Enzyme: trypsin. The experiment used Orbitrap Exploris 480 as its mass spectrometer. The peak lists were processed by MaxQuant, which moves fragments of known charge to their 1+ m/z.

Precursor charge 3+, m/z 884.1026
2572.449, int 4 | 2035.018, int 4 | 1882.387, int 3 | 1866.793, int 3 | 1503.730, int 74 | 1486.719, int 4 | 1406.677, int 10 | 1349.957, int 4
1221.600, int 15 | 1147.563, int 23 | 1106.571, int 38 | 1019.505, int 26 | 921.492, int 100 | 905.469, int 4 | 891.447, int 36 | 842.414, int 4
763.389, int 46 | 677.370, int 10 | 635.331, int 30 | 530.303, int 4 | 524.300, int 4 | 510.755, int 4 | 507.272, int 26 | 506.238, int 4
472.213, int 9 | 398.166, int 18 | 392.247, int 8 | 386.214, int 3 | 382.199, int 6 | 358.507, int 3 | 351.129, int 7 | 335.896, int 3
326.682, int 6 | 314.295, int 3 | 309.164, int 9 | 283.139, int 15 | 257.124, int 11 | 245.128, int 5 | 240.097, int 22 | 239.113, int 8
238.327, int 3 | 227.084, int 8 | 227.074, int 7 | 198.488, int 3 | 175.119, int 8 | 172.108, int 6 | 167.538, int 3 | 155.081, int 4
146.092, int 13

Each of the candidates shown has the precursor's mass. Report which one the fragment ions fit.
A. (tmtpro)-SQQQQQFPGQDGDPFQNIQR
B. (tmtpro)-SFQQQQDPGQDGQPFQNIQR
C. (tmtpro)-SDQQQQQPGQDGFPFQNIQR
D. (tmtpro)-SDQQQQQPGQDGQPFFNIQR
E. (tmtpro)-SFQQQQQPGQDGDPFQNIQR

Candidate D, (tmtpro)-SDQQQQQPGQDGQPFFNIQR. Matching b and y ions: 3 for A, 3 for B, 13 for C, 15 for D and 3 for E.

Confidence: 99%
Marked peaks: int(PG) 155.081 | y1 175.119 | int(PF) 245.128 | int(QQ) 257.124 | int(QPG) 283.139 | b1 392.247 | int(PGQD) 398.166 | int(PFFN) 506.238 | b2 507.272 | y4 530.303 | b3 635.331 | y5 677.370 | b4 763.389 | b5 891.447 | y7 921.492 | b6 1019.505 | y9 1106.571 | b7 1147.563 | y10 1221.600 | y12 1406.677 | y13 1503.730